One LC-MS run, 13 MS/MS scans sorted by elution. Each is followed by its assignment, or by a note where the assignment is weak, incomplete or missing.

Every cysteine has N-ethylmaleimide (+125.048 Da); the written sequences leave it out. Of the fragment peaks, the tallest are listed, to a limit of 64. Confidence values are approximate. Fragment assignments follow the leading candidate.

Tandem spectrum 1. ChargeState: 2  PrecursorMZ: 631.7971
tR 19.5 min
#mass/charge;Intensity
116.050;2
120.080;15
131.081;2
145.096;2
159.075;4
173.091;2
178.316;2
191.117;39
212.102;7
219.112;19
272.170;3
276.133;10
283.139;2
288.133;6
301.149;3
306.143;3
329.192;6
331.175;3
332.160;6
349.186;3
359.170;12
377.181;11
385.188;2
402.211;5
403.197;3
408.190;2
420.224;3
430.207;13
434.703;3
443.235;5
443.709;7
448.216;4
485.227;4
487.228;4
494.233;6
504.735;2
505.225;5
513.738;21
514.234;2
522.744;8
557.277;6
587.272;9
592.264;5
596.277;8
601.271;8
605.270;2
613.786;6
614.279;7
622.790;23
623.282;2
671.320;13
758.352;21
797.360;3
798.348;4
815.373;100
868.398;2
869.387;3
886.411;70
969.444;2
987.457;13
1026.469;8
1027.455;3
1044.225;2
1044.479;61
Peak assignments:
- y(2), 272.170
- y(3), 329.192
- y(4), 443.235
- y(5), 557.277
- y(6), 671.320
- y(7), 758.352
- y(8), 815.373
- y(8)++, 408.190
- y(9), 886.411
- y(9)++, 443.709
- y(10), 987.457
- y(10)++, 494.233
- y(11), 1044.479
- y(11)++, 522.744
- y(12)++, 596.277
- b(2), 219.112
- b(3), 276.133
- b(4), 377.181
- b(5), 448.216
- y(8)-H2O, 797.360
- y(8)-NH3, 798.348
- y(9)-H2O, 868.398
- y(9)-NH3, 869.387
- y(9)-H2O++, 434.703
- y(10)-H2O, 969.444
- y(10)-H2O++, 485.227
- y(11)-H2O, 1026.469
- y(11)-NH3, 1027.455
- y(11)-H2O++, 513.738
- y(11)-NH3++, 514.234
- y(12)-H2O++, 587.272
- b(4)-H2O, 359.170
- b(5)-H2O, 430.207
- b(6)-H2O, 487.228
- a(2), 191.117
- a(4), 349.186
- a(5), 420.224
- precursor-H2O++, 622.790
- precursor-NH3++, 623.282
- internal-GT-CO, 131.081
- internal-TA-CO, 145.096
- internal-GT, 159.075
- internal-TA, 173.091
- internal-FGT-H2O, 288.133
- internal-FGT, 306.143
- F immonium, 120.080
Best hit: AFGTAGSNNNGPR
P(correct): 99%
Bonds covered: 11 of 12; Source protein: cAMP-dependent protein kinase regulatory subunit (FGENESH: predicted gene_6.472, A0A0K3CD72); Neutral mass: 1261.580 Da; Cleavage: one end was not made by the enzyme; Order not shown by the fragments: P12-R13

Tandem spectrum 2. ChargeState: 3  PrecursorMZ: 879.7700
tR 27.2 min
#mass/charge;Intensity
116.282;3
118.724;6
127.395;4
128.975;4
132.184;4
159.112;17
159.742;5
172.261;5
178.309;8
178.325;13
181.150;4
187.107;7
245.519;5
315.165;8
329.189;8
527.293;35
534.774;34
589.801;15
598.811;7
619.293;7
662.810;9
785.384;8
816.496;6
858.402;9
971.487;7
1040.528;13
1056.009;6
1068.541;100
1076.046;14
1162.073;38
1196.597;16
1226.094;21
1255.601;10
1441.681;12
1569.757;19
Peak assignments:
- y(5), 527.293
- y(9), 971.487
- y(10), 1068.541
- y(10)++, 534.774
- y(11), 1196.597
- y(21)++, 1040.528
- y(22)++, 1076.046
- y(24)++, 1162.073
- y(25)++, 1226.094
- b(2), 187.107
- b(3), 315.165
- b(9), 858.402
- b(17), 1569.757
- b(17)++, 785.384
- b(22)++, 1056.009
- y(11)-H2O++, 589.801
- b(15)-H2O++, 662.810
- a(2), 159.112
Best hit: SVQGDAGSRPGTAGTVQPSTQQPPASR
P(correct): 90%
Bonds covered: 9 of 26; Neutral mass: 2636.288 Da; Cleavage: one end was not made by the enzyme; Order not shown by the fragments: S1-V2, G4-D5, G7-R9, P10-V16, S19-Q22, P23-R27

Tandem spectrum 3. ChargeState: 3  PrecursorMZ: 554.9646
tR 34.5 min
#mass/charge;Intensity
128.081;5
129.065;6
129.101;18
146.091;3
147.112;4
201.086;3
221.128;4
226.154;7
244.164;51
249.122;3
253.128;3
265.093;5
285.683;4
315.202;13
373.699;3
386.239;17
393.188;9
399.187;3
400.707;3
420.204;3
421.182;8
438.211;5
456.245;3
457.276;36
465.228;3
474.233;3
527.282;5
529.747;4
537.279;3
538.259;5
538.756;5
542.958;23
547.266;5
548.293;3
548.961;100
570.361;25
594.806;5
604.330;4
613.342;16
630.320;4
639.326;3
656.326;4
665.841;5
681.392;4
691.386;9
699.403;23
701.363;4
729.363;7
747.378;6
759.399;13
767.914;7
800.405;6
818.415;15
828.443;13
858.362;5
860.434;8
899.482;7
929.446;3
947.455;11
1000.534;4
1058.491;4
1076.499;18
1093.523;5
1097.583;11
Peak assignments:
- y(1), 147.112
- y(2), 244.164
- y(3), 315.202
- y(4), 386.239
- y(5), 457.276
- y(6), 570.361
- y(6)++, 285.683
- y(7), 699.403
- y(8), 828.443
- y(9), 899.482
- y(10), 1000.534
- y(11), 1097.583
- y(12)++, 613.342
- y(14)++, 691.386
- y(15)++, 767.914
- b(4), 438.211
- b(10), 1093.523
- b(10)++, 547.266
- b(12)++, 639.326
- y(1)-H2O, 129.101
- y(2)-H2O, 226.154
- y(7)-H2O, 681.392
- y(12)-H2O++, 604.330
- y(15)-NH3++, 759.399
- b(2)-NH3, 265.093
- b(4)-NH3, 421.182
- b(5)-H2O, 548.293
- b(7)-NH3, 747.378
- b(7)-H2O++, 373.699
- b(8)-NH3, 818.415
- b(9)-NH3, 947.455
- b(9)-NH3++, 474.233
- b(10)-NH3, 1076.499
- b(10)-H2O++, 538.259
- b(10)-NH3++, 538.756
- b(11)-H2O++, 594.806
- b(12)-H2O++, 630.320
- b(13)-H2O++, 665.841
- b(14)-H2O++, 701.363
- precursor-H2O+++, 548.961
- internal-AE, 201.086
- internal-PTAE, 399.187
Best hit: QH[Oxidation]GVKPTAEELAAAPK
P(correct): 90%
Bonds covered: 14 of 15; Neutral mass: 1661.872 Da; Order not shown by the fragments: G3-V4

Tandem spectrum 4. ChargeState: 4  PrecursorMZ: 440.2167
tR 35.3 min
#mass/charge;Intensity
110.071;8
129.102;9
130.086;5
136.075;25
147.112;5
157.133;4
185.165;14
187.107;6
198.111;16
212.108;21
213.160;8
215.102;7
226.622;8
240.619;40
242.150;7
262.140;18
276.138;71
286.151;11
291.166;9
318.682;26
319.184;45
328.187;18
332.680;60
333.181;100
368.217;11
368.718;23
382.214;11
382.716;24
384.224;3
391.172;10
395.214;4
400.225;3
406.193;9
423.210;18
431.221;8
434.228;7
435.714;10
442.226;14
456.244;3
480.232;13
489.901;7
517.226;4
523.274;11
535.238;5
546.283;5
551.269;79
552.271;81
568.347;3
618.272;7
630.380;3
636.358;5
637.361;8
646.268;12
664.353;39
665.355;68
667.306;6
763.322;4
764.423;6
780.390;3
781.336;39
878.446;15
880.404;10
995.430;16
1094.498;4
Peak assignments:
- y(1), 147.112
- y(3), 291.166
- y(4), 406.193
- y(5), 535.238
- y(6), 618.272
- y(7), 781.336
- y(7)++, 391.172
- y(8), 880.404
- y(9), 995.430
- y(10), 1094.498
- b(2), 286.151
- b(3), 423.210
- b(3)++, 212.108
- b(4), 480.232
- b(4)++, 240.619
- b(5), 551.269
- b(5)++, 276.138
- b(6), 664.353
- b(6)++, 332.680
- b(7)++, 382.214
- b(8), 878.446
- b(13)+++, 489.901
- y(1)-H2O, 129.102
- y(1)-NH3, 130.086
- y(5)-H2O, 517.226
- y(7)-H2O, 763.322
- a(3), 395.214
- a(5), 523.274
- a(6), 636.358
- precursor-H2O++++, 435.714
- internal-LV-CO, 185.165
- internal-VD-CO, 187.107
- internal-LV, 213.160
- internal-VD, 215.102
- internal-GAL, 242.150
- internal-LVD, 328.187
- H immonium, 110.071
- Y immonium, 136.075
Best hit: REHGALVDVYT[Dehydrated]EDGSK
P(correct): 85%
Bonds covered: 13 of 15; Neutral mass: 1756.838 Da; Order not shown by the fragments: R1-E2, G14-S15

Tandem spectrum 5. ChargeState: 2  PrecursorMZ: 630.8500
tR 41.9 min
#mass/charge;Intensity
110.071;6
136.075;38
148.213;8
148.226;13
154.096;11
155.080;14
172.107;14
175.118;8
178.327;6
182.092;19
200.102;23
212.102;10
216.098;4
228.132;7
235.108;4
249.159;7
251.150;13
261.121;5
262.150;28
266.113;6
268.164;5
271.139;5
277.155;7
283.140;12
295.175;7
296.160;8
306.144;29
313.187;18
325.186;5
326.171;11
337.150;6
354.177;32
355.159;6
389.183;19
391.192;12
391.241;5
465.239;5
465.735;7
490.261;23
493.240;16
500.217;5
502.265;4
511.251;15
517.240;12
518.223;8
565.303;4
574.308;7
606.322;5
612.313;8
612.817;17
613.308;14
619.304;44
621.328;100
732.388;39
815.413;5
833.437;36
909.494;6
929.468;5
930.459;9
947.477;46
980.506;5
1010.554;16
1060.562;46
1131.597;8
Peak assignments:
- y(1), 175.118
- y(2), 262.150
- y(3), 391.192
- y(4), 490.261
- y(5), 619.304
- y(6), 732.388
- y(7), 833.437
- y(8), 947.477
- y(9), 1060.562
- y(10), 1131.597
- y(8)-H2O, 929.468
- y(8)-NH3, 930.459
- y(8)-H2O++, 465.239
Best hit: KALNTLEVESR as its M+1 isotope
P(correct): 99%
Bonds covered: 10 of 10; Neutral mass: 1259.685 Da (M+1 peak); Order not shown by the fragments: none

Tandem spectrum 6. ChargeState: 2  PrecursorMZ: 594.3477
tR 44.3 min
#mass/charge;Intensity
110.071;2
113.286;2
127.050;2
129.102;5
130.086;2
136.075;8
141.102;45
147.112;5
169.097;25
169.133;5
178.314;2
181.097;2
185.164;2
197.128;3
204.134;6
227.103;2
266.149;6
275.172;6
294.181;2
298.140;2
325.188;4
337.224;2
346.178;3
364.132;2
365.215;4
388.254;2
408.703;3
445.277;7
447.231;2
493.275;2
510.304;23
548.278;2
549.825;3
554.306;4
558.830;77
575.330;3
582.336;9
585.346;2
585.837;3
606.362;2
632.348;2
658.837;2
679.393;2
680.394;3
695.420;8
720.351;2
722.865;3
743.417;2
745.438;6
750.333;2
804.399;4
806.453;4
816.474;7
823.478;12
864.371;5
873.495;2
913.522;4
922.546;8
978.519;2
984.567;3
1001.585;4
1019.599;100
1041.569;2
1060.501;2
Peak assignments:
- y(1), 147.112
- y(2), 204.134
- y(3), 275.172
- y(4), 388.254
- y(5), 445.277
- y(6), 582.336
- y(7), 695.420
- y(8), 823.478
- y(9), 922.546
- y(10), 1019.599
- y(10)++, 510.304
- y(11)++, 558.830
- b(2), 169.097
- b(3), 266.149
- b(4), 365.215
- b(5), 493.275
- b(6), 606.362
- b(7), 743.417
- b(9), 913.522
- b(10), 984.567
- b(11), 1041.569
- y(1)-H2O, 129.102
- y(1)-NH3, 130.086
- y(8)-NH3, 806.453
- a(2), 141.102
- a(4), 337.224
- precursor-H2O++, 585.346
- precursor-NH3++, 585.837
- internal-PV-CO, 169.133
- internal-PV, 197.128
- internal-PPV, 294.181
- internal-PVQ, 325.188
- internal-PVQLH, 575.330
- internal-PVQLHG, 632.348
- H immonium, 110.071
Best hit: APPVQLHGLAGK
P(correct): 99%
Bonds covered: 11 of 11; Neutral mass: 1186.681 Da; Cleavage: one end was not made by the enzyme; Order not shown by the fragments: none

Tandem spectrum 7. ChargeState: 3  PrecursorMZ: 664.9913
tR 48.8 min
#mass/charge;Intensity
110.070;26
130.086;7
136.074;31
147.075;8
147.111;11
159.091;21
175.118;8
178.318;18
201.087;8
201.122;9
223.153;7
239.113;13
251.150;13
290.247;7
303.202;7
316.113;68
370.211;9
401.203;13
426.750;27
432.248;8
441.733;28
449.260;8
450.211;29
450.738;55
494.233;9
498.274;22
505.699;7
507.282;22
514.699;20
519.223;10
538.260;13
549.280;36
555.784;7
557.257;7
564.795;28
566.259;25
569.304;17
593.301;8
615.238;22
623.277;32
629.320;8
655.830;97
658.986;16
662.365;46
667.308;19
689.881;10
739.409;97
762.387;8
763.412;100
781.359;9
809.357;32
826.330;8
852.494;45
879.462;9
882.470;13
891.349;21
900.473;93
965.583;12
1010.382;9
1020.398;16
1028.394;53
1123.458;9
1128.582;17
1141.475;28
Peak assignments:
- y(1), 147.111
- y(3), 303.202
- y(4), 432.248
- y(5), 569.304
- y(7), 739.409
- y(7)++, 370.211
- y(8), 852.494
- y(8)++, 426.750
- y(9), 965.583
- b(6), 615.238
- b(8), 826.330
- b(10), 1028.394
- b(10)++, 514.699
- b(11), 1141.475
- b(15)++, 781.359
- y(1)-NH3, 130.086
- b(10)-H2O, 1010.382
- b(10)-H2O++, 505.699
- b(11)-H2O, 1123.458
- a(2), 147.075
- precursor-H2O+++, 658.986
- internal-HTPN, 450.211
- H immonium, 110.070
Best hit: SSSDHTPNSDLLGLHEGVK
P(correct): 99%
Bonds covered: 9 of 18; Neutral mass: 1991.952 Da; Cleavage: one end was not made by the enzyme; Order not shown by the fragments: S1-T6, P7-N8, S9-D10, G13-L14, G17-V18

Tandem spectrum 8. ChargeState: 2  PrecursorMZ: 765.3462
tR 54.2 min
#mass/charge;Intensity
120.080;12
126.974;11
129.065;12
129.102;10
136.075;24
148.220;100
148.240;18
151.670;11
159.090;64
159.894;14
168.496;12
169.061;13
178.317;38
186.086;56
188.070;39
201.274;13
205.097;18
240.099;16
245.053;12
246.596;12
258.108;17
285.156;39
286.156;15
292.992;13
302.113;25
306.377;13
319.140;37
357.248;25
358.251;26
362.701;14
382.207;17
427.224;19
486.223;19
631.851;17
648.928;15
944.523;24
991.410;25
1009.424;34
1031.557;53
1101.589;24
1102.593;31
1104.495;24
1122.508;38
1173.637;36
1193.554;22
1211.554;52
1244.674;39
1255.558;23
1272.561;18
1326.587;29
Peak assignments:
- y(1), 205.097
- y(2), 319.140
- b(2), 258.108
- b(4), 486.223
- b(11), 1211.554
- y(2)-NH3, 302.113
- y(11)-NH3, 1255.558
- b(2)-H2O, 240.099
- b(9)-H2O, 1009.424
- b(10)-H2O, 1122.508
- W immonium, 159.090
Best hit: EQIDTHESSIANW
P(correct): 85%
Bonds covered: 4 of 12; Neutral mass: 1528.678 Da; Cleavage: one end was not made by the enzyme; Order not shown by the fragments: E1-Q2, I3-D4, T5-A11

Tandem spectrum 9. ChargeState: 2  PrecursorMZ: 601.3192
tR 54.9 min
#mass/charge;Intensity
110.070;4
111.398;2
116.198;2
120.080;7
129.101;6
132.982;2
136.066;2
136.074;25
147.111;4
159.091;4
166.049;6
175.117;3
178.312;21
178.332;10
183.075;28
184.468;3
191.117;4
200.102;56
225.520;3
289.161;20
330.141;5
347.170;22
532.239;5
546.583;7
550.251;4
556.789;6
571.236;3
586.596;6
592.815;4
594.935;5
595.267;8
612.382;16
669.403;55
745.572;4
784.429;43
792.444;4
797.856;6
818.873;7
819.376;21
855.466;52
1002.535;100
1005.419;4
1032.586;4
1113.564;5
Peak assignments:
- y(1), 175.117
- y(3), 289.161
- y(6), 612.382
- y(7), 669.403
- y(8), 784.429
- y(9), 855.466
- y(10), 1002.535
- b(2), 200.102
- b(3), 347.170
- y(11)-NH3, 1113.564
- y(11)-H2O++, 556.789
- b(2)-NH3, 183.075
- b(3)-NH3, 330.141
- F immonium, 120.080
Best hit: AQFADGPLLGGR
P(correct): 99%
Bonds covered: 7 of 11; Neutral mass: 1200.624 Da; Cleavage: one end was not made by the enzyme; Order not shown by the fragments: A1-Q2, P7-L9

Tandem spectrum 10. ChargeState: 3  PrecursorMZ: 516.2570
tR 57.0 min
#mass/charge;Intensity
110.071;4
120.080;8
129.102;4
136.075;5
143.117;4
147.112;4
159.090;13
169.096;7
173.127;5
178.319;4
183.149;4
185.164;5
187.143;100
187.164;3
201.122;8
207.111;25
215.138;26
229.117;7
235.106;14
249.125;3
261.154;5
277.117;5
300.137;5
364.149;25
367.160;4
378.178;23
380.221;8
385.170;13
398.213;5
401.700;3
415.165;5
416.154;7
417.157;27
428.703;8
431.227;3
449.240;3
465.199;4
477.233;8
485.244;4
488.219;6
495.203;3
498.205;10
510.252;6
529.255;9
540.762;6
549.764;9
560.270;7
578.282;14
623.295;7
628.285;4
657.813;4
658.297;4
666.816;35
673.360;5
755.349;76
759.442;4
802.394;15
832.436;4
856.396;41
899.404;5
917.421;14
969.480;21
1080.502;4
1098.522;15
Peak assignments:
- y(1), 147.112
- y(2), 261.154
- y(3), 398.213
- y(4), 529.255
- y(5), 658.297
- y(6), 755.349
- y(6)++, 378.178
- y(7), 856.396
- y(7)++, 428.703
- y(8), 969.480
- y(8)++, 485.244
- y(9), 1098.522
- y(9)++, 549.764
- y(10)++, 623.295
- y(11)++, 666.816
- b(2), 215.138
- b(4), 449.240
- b(5), 578.282
- y(1)-H2O, 129.102
- y(9)-H2O, 1080.502
- y(9)-H2O++, 540.762
- y(11)-H2O++, 657.813
- b(4)-H2O, 431.227
- b(5)-H2O, 560.270
- b(6)-H2O, 673.360
- a(2), 187.143
- precursor-H2O+++, 510.252
- internal-LS-CO, 173.127
- internal-LS, 201.122
- internal-SF-CO, 207.111
- internal-SF, 235.106
- internal-FE-CO, 249.125
- internal-FE, 277.117
- internal-SFE, 364.149
- internal-LSFE, 477.233
- internal-PEMH, 495.203
- H immonium, 110.071
- F immonium, 120.080
Best hit: TLSFEITPEMHNK
P(correct): 99%
Bonds covered: 11 of 12; Neutral mass: 1545.749 Da; Cleavage: one end was not made by the enzyme; Order not shown by the fragments: T1-L2

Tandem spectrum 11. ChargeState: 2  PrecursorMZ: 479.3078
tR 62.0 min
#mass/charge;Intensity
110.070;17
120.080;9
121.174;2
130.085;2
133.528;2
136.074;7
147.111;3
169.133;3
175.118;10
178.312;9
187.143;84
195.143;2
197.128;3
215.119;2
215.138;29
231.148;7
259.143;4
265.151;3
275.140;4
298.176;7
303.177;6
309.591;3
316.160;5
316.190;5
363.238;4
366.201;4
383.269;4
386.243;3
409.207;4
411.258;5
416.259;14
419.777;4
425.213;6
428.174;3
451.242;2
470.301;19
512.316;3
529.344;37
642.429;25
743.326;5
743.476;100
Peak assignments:
- y(1), 175.118
- y(2), 303.177
- y(3), 416.259
- y(4), 529.344
- y(5), 642.429
- y(6), 743.476
- b(2), 215.138
- b(3), 316.190
- y(4)-NH3, 512.316
- y(6)-H2O++, 363.238
- y(7)-H2O++, 419.777
- b(2)-H2O, 197.128
- b(3)-H2O, 298.176
- b(4)-H2O, 411.258
- a(2), 187.143
- precursor-H2O++, 470.301
Best hit: TLTILLQR
P(correct): 99%
Bonds covered: 6 of 7; Neutral mass: 956.601 Da; Cleavage: one end was not made by the enzyme; Order not shown by the fragments: T1-L2

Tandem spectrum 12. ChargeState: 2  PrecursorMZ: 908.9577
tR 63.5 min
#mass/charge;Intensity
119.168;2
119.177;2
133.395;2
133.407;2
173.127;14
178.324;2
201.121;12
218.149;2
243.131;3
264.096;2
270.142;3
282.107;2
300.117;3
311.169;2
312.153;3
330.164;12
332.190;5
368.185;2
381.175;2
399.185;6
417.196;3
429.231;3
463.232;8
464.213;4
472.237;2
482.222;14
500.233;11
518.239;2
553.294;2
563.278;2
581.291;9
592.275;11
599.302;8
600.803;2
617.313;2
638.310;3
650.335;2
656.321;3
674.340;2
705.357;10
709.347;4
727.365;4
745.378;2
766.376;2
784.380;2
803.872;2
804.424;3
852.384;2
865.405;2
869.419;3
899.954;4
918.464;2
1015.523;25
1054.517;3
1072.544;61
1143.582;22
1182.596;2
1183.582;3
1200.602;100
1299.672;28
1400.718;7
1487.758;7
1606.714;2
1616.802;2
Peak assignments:
- y(2), 218.149
- y(3), 332.190
- y(4), 463.232
- y(5), 592.275
- y(6), 705.357
- y(7), 804.424
- y(8), 918.464
- y(9), 1015.523
- y(10), 1072.544
- y(11), 1143.582
- y(12), 1200.602
- y(12)++, 600.803
- y(13), 1299.672
- y(13)++, 650.335
- y(14), 1400.718
- y(15), 1487.758
- y(16), 1616.802
- b(2), 201.121
- b(3), 330.164
- b(4), 417.196
- b(5), 518.239
- b(6), 617.313
- b(7), 674.340
- b(8), 745.378
- y(10)-H2O, 1054.517
- y(12)-H2O, 1182.596
- y(12)-NH3, 1183.582
- b(3)-H2O, 312.153
- b(4)-H2O, 399.185
- b(5)-H2O, 500.233
- b(6)-H2O, 599.302
- b(7)-H2O, 656.321
- b(8)-H2O, 727.365
- b(9)-H2O, 784.380
- a(2), 173.127
- precursor-H2O++, 899.954
- internal-LE, 243.131
- internal-PNV, 311.169
- internal-PNVLE, 553.294
Best hit: SLESTVGAGPNVLEMNAK
P(correct): 99%
Bonds covered: 15 of 17; Neutral mass: 1815.901 Da; Cleavage: one end was not made by the enzyme; Order not shown by the fragments: S1-L2, A17-K18

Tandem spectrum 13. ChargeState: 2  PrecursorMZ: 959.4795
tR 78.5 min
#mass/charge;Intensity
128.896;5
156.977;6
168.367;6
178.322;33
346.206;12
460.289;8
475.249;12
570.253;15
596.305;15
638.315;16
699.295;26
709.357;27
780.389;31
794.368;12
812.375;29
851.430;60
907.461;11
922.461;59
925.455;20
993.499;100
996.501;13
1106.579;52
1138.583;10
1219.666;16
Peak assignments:
- y(3), 346.206
- y(4), 475.249
- y(5), 638.315
- y(6), 709.357
- y(7), 780.389
- y(8), 851.430
- y(9), 922.461
- y(10), 993.499
- y(11), 1106.579
- y(12), 1219.666
- b(5), 570.253
- b(6), 699.295
- b(7), 812.375
- b(8), 925.455
- b(9), 996.501
- b(11), 1138.583
- b(7)-H2O, 794.368
- b(8)-H2O, 907.461
- b(12)-H2O++, 596.305
Best hit: SELSH[Oxidation]ELIAAAAAYEAQK
P(correct): 70%
Neutral mass: 1916.944 Da

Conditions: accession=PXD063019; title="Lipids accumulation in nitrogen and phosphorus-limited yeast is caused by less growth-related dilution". The study covers Yarrowia lipolytica and Rhodotorula toruloides. Experimental condition: strain: IFO0880; material: cells; method: label-free data-dependent acquisition, Orbitrap Fusion Lumos. Proteins were cut into peptides with trypsin. Acquired with HCD fragmentation.